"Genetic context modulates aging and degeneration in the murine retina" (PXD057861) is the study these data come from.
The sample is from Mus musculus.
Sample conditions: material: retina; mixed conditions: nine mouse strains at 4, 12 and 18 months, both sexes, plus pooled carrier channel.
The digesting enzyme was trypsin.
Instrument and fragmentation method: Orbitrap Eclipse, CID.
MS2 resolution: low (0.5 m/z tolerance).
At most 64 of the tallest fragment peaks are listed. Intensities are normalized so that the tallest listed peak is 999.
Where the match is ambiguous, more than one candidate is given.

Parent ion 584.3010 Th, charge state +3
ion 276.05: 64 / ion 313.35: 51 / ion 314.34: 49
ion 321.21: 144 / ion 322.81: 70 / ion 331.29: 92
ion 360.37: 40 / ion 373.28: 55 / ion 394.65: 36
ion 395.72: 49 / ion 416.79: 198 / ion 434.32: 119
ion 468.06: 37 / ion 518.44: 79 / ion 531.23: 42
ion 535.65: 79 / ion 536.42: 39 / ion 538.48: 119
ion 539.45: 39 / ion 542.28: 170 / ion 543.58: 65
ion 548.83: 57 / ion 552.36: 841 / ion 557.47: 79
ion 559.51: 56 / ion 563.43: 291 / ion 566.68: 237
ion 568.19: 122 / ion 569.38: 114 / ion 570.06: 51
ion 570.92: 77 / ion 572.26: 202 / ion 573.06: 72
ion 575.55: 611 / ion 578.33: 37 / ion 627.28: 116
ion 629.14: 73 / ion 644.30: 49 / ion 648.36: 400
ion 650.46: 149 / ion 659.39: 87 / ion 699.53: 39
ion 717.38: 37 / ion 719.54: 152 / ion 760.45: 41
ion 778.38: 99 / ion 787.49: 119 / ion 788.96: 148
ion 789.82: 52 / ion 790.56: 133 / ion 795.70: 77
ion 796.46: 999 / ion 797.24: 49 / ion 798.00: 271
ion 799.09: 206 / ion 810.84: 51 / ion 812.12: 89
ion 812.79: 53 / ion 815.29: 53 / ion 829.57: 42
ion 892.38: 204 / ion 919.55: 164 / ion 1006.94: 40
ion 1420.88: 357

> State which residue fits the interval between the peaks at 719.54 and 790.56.
Observed 71.02, residue mass 71.04, matched to alanine (A).

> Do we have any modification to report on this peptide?
Yes, this peptide carries a TMTpro tag on the N-terminus.

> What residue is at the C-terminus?
R = arginine.

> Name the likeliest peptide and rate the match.
[TMTpro]-EVDAAESTPTDRR - near certain, 99%

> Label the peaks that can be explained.
313.35 y2-H2O; 321.21 y8^3+; 322.81 y5^2+; 331.29 y2; 373.28 y6^2+; 416.79 y7^2+; 434.32 b1; 552.36 y10^2+; 627.28 y5-NH3; 648.36 b3; 650.46 y12-H2O^2+; 659.39 y12^2+; 719.54 b4; 788.96 b12^2+; 790.56 b5; 919.55 b6; 1420.88 b11